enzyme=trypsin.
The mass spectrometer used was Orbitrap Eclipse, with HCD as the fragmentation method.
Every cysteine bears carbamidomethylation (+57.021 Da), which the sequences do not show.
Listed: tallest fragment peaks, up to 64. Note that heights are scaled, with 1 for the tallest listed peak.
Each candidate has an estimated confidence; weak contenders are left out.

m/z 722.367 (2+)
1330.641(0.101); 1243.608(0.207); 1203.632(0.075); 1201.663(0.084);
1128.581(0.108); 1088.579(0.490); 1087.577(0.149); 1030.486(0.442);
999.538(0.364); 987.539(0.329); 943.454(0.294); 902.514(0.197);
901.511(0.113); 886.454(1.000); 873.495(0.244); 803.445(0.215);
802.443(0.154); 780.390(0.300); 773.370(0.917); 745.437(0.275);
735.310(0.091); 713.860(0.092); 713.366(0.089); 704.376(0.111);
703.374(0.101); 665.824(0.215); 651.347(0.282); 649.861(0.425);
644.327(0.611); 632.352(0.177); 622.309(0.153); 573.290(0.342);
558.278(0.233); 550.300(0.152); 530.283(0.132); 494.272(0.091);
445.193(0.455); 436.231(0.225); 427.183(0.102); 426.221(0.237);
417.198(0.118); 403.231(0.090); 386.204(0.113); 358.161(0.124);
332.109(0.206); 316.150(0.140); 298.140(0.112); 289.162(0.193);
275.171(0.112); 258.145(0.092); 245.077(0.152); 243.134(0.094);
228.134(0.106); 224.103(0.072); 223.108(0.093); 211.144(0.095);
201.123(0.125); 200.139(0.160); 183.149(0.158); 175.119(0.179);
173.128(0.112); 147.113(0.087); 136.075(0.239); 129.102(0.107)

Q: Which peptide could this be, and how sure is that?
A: LSDELLEAFHNR (99%)

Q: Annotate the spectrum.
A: 886.454 [y7], 773.370 [y6], 644.327 [y5], 445.193 [b4], 999.538 [y8], 573.290 [y4], 426.221 [y3], 558.278 [b5], 665.824 [y11++], 1243.608 [y10], 332.109 [internal-SDE], 289.162 [y2], 175.119 [y1], 622.309 [y10++], 245.077 [internal-DE], 316.150 [b3], 530.283 [a5], 201.123 [b2], 358.161 [internal-DEL], 417.198 [a4], 173.128 [a2], 298.140 [b3-H2O], 1128.581 [y9], 427.183 [b4-H2O], 1330.641 [y11], 243.134 [internal-EL], 713.366 [precursor-H2O++]
Another precursor seems to contribute: GSPLGEVVEQGITR (2+), giving 703.374 [y6], 802.443 [y7], 901.511 [y8], 1087.577 [y10]